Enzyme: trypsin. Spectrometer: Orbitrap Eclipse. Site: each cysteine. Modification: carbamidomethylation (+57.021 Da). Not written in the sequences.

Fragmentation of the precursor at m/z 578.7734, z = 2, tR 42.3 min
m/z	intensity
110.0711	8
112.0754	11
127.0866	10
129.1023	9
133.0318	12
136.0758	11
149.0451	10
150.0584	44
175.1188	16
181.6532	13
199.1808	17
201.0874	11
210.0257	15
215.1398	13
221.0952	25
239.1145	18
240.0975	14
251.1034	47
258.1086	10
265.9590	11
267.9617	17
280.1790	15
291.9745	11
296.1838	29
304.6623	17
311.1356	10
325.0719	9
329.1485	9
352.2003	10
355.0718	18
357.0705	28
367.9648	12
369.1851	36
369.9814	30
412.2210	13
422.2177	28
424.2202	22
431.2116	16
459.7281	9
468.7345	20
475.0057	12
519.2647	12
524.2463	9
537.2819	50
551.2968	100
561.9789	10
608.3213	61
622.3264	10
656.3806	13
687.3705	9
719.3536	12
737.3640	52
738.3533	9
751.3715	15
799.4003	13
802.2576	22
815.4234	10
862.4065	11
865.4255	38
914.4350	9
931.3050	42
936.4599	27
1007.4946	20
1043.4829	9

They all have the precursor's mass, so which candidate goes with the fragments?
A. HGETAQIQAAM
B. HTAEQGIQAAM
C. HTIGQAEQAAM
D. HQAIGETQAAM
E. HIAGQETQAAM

C, which is HTIGQAEQAAM. Matched b and y fragment ions: 8 for A, 9 for B, 13 for C, 8 for D and 8 for E.

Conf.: secure
Matched peaks: Imm-H = 110.0711; y1+ = 150.0584; y2+ = 221.0952; b2+ = 239.1145; b6++ = 304.6623; int QAE-H2O = 311.1356; int QAE = 329.1485; b3+ = 352.2003; b7++ = 369.1851; b9-H2O++ = 459.7281; b9++ = 468.7345; b5-H2O+ = 519.2647; b5+ = 537.2819; b6+ = 608.3213; b7-H2O+ = 719.3536; b7+ = 737.3640; b8+ = 865.4255; b9+ = 936.4599; b10+ = 1007.4946